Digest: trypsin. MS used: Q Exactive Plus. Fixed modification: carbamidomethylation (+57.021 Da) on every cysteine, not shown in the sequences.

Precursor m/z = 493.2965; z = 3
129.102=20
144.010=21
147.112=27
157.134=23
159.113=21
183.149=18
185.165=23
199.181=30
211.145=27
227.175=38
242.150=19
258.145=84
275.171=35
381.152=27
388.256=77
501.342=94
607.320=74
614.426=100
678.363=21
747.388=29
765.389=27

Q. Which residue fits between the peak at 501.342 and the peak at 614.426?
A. Peak-to-peak difference 113.084; matches leucine or isoleucine (L/I), residue mass 113.084.

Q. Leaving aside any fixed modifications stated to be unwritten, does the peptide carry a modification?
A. No, there is none to report.

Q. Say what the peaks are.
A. {"147.112": "y1 +K", "275.171": "y2 +Q", "388.256": "y3 +I", "501.342": "y4 +L", "614.426": "y5 +L", "381.152": "b3 +NEH", "607.320": "b5 +LL", "678.363": "b6 +A", "765.389": "b7 +S", "129.102": "y1-H2O", "258.145": "y2-NH3", "747.388": "b7-H2O", "199.181": "LL-CO internal", "227.175": "LL internal", "242.150": "IQ internal"}

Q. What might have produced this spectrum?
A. NEHLLASVLLIQK
Assignment confidence: very strong, 99%

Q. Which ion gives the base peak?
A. mz=614.426; ion=y5; description=the last 5 residues (LLIQK), charge 1+

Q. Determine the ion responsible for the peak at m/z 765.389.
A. The peak at m/z 765.389 is b7: the first 7 residues (NEHLLAS), charge 1+.